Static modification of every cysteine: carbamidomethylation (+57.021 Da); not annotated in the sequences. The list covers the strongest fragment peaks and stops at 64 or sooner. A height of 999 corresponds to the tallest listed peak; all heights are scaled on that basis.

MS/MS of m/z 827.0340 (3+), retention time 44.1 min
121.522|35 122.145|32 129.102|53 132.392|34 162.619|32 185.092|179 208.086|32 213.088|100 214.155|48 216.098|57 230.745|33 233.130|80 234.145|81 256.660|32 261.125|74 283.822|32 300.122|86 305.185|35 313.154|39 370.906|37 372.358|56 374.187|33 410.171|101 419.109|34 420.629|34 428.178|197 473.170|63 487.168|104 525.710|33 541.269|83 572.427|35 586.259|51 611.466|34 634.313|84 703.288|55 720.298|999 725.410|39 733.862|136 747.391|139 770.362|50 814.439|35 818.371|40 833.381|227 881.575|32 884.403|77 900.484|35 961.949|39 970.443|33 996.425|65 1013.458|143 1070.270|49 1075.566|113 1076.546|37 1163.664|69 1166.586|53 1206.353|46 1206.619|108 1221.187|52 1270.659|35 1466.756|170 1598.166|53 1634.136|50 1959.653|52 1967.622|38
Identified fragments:
- y6, 720.298
- y7, 833.381
- b4, 428.178
- a2, 185.092
- b9, 1013.458
- PYMK[+114.0429]I internal, 747.391
- y11 2+, 733.862
- y8, 1075.566
- PCND internal, 487.168
- b4-H2O, 410.171
- b2, 213.088
- b3, 300.122
- PYMK[+114.0429] internal, 634.313
- b5, 541.269
- y2, 234.145
- PY-CO internal, 233.130
- b8, 884.403
- PY internal, 261.125
- b9-NH3, 996.425
- DNNE internal, 473.170
- SQ internal, 216.098
- y6-NH3, 703.288
- y1-H2O, 129.102
- b7, 770.362
- PSQ internal, 313.154
- MK[+114.0429] internal, 374.187
Assignment: DPSQIDNNEPYMK[+114.0429]IPCNDSK
Confidence: very strong
Alternative assignments: none
Modified residues: a diglycine remnant of ubiquitin on K13; Molecular formula: C102H159N29O39S2; Precursor error: +0.4 ppm; Backbone bonds with an ion: 11 of 19; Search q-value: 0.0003; Protein's organism: Homo sapiens; Precursor neutral mass: 2478.080 Da; Order taken from the database: D1-P2, D6-N7, P10-M12, P15-D18, S19-K20

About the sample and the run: The sample comes from Homo sapiens. Experimental condition: material: kidney cells; treatment: proteasome inhibitor MG132; dose: 1 mM; time: 16 hours; medium: SILAC DMEM with 10% dialyzed fetal bovine serum; extract: K-ε-GG ubiquitin remnant peptide enrichment; method: SILAC (heavy Arg10/Lys6 vs light), Orbitrap Elite; silac mix: ASB11 overexpression (heavy) vs empty vector (light). Proteins were proteolysed with trypsin. The fragments were produced by HCD.